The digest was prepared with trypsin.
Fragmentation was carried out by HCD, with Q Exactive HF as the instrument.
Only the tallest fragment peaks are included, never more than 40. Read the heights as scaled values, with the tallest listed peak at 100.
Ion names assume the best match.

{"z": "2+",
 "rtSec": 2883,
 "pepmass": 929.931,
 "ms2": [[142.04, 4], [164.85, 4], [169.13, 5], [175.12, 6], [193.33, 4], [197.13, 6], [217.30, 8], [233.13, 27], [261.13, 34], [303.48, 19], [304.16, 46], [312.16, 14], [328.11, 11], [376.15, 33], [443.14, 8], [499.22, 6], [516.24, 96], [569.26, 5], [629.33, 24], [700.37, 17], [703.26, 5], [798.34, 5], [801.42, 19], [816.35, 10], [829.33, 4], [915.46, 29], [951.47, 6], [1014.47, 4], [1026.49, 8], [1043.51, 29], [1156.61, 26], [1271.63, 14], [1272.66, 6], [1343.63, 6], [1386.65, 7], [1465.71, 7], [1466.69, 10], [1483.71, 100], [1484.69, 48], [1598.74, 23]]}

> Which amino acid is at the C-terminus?
R, that is, arginine.

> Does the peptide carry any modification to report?
Yes. Mods: oxidation on M1.

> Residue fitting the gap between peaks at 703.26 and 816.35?
The distance between the peaks is 113.09, which fits the residue mass of leucine or isoleucine (L/I), 113.08.

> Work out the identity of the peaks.
| m/z | ion |
|---|---|
| 175.12 | y1 |
| 197.13 | b2-CH4SO |
| 233.13 | a2 |
| 261.13 | b2 |
| 304.16 | y2 |
| 312.16 | b3-CH4SO |
| 328.11 | int DPD |
| 376.15 | b3 |
| 443.14 | int DPDD |
| 499.22 | y4-NH3 |
| 516.24 | y4 |
| 569.26 | int PDDLQ |
| 629.33 | y5 |
| 700.37 | y6 |
| 703.26 | b6 |
| 798.34 | b7-H2O |
| 801.42 | y7 |
| 816.35 | b7 |
| 915.46 | y8 |
| 1026.49 | y9-NH3 |
| 1043.51 | y9 |
| 1156.61 | y10 |
| 1271.63 | y11 |
| 1343.63 | b12 |
| 1386.65 | y12 |
| 1465.71 | y13-H2O |
| 1466.69 | y13-NH3 |
| 1483.71 | y13 |
| 1598.74 | y14 |

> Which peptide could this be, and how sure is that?
#1 M[Oxidation]LDPDDLQNTALPDER - 99%

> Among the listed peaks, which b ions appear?
b2, b3, b6, b7 and b12.